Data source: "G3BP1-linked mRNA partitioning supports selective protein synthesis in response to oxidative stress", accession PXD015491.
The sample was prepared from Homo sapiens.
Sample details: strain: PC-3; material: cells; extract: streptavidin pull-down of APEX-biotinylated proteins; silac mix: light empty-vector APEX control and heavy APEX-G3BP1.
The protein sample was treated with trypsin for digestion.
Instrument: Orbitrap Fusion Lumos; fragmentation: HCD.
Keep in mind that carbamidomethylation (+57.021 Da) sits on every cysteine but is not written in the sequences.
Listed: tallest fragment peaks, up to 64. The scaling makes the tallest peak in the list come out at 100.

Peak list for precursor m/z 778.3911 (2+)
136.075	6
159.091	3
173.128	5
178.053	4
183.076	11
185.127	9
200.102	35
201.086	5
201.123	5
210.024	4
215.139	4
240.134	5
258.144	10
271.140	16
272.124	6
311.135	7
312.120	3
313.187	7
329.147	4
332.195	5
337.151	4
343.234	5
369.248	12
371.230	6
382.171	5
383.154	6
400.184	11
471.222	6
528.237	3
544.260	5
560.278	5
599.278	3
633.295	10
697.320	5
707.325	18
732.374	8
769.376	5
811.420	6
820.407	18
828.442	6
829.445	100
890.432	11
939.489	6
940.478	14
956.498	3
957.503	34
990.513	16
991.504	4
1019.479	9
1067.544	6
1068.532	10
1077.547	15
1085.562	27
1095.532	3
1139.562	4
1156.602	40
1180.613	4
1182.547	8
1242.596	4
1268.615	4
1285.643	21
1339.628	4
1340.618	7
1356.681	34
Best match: AQAEAQQPTFDALR[Label:13C(6)15N(4)]
Certainty: high
Modifications: a heavy SILAC label on R14
Theoretical neutral mass: 1554.7666 Da
Backbone bonds with an ion: 8 of 13
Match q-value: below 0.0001
Protein: Plectin (PLEC, Q15149)
Position in protein: 1274-1287
Protein's organism: Homo sapiens
Precursor neutral mass: 1554.768 Da
Order not fixed by the main ion series: A1-Q2, P8-D11, A12-L13
Fragment ions:
y1 185.127
y3 369.248
y7 829.445
y8 957.503
y9 1085.562
y10 1156.602
y11 1285.643
y12 1356.681
b2 200.102
b3 271.140
b4 400.184
b5 471.222
b6 599.278
y8-H2O 939.489
y8-NH3 940.478
y9-H2O 1067.544
y9-NH3 1068.532
y11-NH3 1268.615
b2-NH3 183.076
b4-H2O 382.171
b4-NH3 383.154
internal-AE 201.086
internal-AEA 272.124
internal-QAE-H2O 311.135
internal-QAE 329.147